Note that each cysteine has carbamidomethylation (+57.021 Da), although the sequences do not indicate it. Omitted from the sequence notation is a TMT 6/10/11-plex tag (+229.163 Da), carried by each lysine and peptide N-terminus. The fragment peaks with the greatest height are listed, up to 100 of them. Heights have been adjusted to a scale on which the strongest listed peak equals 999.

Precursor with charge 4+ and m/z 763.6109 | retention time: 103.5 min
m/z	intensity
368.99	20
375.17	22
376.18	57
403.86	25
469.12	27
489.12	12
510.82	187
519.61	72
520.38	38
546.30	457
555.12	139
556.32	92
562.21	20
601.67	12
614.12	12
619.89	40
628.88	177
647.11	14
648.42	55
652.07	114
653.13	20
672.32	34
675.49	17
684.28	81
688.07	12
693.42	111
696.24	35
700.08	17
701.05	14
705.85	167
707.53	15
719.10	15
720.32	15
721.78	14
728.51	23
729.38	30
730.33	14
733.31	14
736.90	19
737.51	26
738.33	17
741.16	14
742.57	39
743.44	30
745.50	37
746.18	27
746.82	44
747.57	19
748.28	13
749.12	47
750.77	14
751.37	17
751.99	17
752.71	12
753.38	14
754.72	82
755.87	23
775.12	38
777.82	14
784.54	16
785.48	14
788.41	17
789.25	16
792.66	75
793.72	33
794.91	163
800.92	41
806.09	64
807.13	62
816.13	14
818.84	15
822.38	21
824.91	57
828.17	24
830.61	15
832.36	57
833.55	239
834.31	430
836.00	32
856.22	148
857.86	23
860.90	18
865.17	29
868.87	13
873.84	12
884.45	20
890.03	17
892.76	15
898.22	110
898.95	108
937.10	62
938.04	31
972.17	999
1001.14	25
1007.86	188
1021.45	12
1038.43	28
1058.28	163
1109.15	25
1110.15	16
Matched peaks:
555.12 b8^2
628.88 y11^2 or b9^2
652.07 b3
653.13 b3 M+1
705.85 y19^3
749.12 b4
834.31 y15^2
856.22 y7-NH3
898.22 y16^2 or b14^2
937.10 b6
938.04 b6 M+1
972.17 y8 or y17^2
1007.86 y18^2
1058.28 y19^2
1109.15 b8
1110.15 b8 M+1
Possible identities:
1) M(+15.99)CDPGMTAFEPEALGNLVEGLDFHR (confidence 0.98)
Error: +0.2 ppm | Bond coverage: 6 of 24 | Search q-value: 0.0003 | Source protein: Calcium/calmodulin-dependent protein kinase type II subunit alpha (Camk2a, P11798) | Organism: Mus musculus | Stretches of unproven order: M1-D3, G5-M6, F9-E10, P11-R25

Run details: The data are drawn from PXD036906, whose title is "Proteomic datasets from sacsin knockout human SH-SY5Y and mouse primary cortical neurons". Derived from Mus musculus. The protease used was trypsin. Precursors were fragmented using CID. Fragment tolerance: 0.5 m/z.